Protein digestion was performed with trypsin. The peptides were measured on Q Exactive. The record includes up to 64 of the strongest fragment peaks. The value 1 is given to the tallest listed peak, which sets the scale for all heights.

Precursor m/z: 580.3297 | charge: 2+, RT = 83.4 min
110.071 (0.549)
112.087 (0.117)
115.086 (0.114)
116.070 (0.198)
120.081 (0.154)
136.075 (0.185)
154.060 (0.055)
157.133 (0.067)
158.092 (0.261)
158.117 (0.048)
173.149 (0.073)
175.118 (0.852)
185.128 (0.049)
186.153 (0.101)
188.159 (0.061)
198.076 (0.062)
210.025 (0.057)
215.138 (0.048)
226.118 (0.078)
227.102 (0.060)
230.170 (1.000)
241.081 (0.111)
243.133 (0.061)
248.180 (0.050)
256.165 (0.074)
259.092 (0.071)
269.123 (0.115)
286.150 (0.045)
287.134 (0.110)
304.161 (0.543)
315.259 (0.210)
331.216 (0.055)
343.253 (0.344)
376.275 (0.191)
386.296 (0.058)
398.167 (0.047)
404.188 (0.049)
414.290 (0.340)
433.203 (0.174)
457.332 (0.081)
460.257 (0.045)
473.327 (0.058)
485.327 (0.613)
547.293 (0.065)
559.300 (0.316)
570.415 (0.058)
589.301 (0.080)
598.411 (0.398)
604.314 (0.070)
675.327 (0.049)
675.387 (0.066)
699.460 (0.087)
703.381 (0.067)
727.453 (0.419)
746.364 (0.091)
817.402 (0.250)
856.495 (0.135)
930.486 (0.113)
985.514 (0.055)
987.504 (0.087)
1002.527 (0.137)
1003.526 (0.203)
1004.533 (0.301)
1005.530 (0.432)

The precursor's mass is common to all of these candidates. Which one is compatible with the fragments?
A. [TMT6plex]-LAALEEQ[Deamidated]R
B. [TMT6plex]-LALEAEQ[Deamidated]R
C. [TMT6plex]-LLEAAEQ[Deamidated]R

A ([TMT6plex]-LAALEEQ[Deamidated]R).

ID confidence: confident
Annotation: [(175.12, "y1"), (304.16, "y2"), (433.20, "y3"), (675.33, "y5"), (746.36, "y6"), (817.40, "y7"), (343.25, "b1"), (414.29, "b2"), (485.33, "b3"), (598.41, "b4"), (727.45, "b5"), (856.50, "b6"), (158.09, "y1-NH3"), (286.15, "y2-H2O"), (287.13, "y2-NH3"), (315.26, "a1"), (386.30, "a2"), (457.33, "a3"), (570.42, "a4"), (699.46, "a5"), (157.13, "AL-CO internal"), (185.13, "AL internal"), (215.14, "LE-CO internal"), (241.08, "EE-H2O internal"), (243.13, "LE internal"), (256.17, "AAL internal"), (259.09, "EE internal"), (112.09, "imm R-NH3"), (230.17, "intact tag")]